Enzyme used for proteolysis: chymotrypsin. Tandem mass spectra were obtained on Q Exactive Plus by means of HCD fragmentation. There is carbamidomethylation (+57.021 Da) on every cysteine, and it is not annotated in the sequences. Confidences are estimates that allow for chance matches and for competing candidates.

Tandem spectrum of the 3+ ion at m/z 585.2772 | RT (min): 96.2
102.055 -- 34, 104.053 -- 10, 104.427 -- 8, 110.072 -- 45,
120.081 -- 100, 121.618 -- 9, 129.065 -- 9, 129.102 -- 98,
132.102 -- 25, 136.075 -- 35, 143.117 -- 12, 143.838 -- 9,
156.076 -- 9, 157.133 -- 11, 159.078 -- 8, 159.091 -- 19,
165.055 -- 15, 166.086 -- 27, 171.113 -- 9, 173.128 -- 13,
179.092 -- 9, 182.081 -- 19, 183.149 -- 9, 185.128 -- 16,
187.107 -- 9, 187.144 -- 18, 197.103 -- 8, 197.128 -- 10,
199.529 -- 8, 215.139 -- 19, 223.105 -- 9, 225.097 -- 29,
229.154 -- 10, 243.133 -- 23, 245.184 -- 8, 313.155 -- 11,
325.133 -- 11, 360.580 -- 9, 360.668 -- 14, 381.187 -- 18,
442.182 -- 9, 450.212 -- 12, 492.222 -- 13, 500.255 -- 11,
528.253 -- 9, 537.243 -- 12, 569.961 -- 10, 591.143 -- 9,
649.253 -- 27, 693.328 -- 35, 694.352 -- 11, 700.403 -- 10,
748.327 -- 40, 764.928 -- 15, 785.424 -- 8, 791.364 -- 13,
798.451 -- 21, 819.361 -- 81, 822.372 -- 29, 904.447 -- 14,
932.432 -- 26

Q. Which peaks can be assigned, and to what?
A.
mz,ion
166.086,y1
313.155,y2
450.212,y3
537.243,y4
693.328,y6
822.372,y7
649.253,b5
325.133,b5++
748.327,b6
819.361,b7
932.432,b8
791.364,a7
904.447,a8
381.187,GVSH internal
102.055,imm. E
110.072,imm. H
120.081,imm. F

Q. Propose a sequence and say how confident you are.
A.
* FDRDDVALEGVSHFF, probability 99%

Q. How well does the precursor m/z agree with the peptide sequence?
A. We calculate m/z 585.2775, so the error is -0.6 ppm.

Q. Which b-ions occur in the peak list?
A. b5, b6, b7 and b8.

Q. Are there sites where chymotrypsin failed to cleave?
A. 3; cleavage was missed after F1, L8 and F14.

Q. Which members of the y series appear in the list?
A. y1, y2, y3, y4, y6 and y7.